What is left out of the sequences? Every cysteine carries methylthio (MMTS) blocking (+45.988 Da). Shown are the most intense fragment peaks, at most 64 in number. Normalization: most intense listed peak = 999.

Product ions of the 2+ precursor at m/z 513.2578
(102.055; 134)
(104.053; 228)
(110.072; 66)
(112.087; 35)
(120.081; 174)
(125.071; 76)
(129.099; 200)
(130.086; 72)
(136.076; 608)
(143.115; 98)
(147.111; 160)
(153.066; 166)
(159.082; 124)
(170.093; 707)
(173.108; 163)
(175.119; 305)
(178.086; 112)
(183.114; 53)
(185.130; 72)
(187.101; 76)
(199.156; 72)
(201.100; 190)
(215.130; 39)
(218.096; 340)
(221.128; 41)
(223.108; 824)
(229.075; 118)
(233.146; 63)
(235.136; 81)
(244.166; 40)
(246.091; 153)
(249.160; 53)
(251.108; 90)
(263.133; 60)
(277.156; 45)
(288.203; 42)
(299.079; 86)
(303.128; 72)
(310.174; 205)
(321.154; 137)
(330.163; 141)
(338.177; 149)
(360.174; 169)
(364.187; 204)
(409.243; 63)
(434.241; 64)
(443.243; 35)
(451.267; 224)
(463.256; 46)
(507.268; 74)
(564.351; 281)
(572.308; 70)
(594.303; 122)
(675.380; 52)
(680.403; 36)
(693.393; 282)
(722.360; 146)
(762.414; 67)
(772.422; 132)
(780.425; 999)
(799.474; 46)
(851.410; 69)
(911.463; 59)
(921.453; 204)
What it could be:
* NMSEILYR (0.99)
Calculated monoisotopic mass: 1024.5012 Da
Matched intensity: 39%
From protein: V-type proton ATPase catalytic subunit A (ATP6V1A, Q90647)
Location: 573-580
Precursor neutral mass: 1024.501 Da
Matched peaks: [(780.425, "y6"), (136.076, "immonium Y"), (218.096, "a2"), (175.119, "y1"), (693.393, "y5"), (564.351, "y4"), (104.053, "immonium M"), (451.267, "y3"), (246.091, "b2"), (321.154, "y2-NH3"), (102.055, "immonium E"), (762.414, "y6-H2O"), (434.241, "y3-NH3"), (911.463, "y7"), (675.380, "y5-H2O"), (112.087, "immonium R-NH3")]

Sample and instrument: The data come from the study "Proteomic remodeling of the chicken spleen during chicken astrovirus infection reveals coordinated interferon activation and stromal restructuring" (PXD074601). organism=Gallus gallus. Sample conditions: strain: specific-pathogen-free White Leghorn; material: spleen; time: 4 days post-infection. The digestion used trypsin. Instrument = Q Exactive.